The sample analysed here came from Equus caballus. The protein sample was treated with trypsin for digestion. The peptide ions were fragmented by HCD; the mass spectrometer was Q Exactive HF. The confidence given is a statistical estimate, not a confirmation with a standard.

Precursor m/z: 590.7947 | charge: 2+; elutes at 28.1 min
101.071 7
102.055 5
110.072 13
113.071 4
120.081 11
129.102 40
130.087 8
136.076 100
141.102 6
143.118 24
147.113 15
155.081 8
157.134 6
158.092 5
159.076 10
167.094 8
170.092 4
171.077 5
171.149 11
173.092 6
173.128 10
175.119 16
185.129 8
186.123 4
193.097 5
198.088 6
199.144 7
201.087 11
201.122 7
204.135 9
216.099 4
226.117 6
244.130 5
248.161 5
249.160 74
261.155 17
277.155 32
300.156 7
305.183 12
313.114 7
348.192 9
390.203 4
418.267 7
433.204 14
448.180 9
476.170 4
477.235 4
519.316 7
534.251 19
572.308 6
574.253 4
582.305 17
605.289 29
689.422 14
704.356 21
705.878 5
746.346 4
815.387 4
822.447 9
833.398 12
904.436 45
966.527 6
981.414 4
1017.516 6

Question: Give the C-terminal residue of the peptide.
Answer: Lysine, i.e. K.

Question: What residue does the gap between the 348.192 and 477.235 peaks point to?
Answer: A residue mass of 129.043, that of glutamate (E), matches the observed gap of 129.043.

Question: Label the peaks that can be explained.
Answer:
102.055	immonium E
129.102	y1-H2O
130.087	y1-NH3
136.076	immonium Y
147.113	y1
155.081	int(AT-H2O)
157.134	int(LA-CO)
159.076	int(TG)
173.092	int(AT)
185.129	int(LA)
201.087	int(AE)
244.130	y2-NH3
249.160	a2
261.155	y2
277.155	b2
300.156	int(AEV)
348.192	b3
433.204	y4
477.235	b4
534.251	y5
605.289	y6
704.356	y7
815.387	y8-H2O
833.398	y8
904.436	y9
1017.516	y10

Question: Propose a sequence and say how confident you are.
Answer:
#1 YLAEVATGDNK (99%)

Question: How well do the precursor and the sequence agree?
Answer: Since the calculated m/z is 590.7959, the error works out to -2.0 ppm.

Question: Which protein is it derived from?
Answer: Palmitoyltransferase (SFN, F7CIM1), residues 368 to 378 (other genes whose proteins hold it: 2).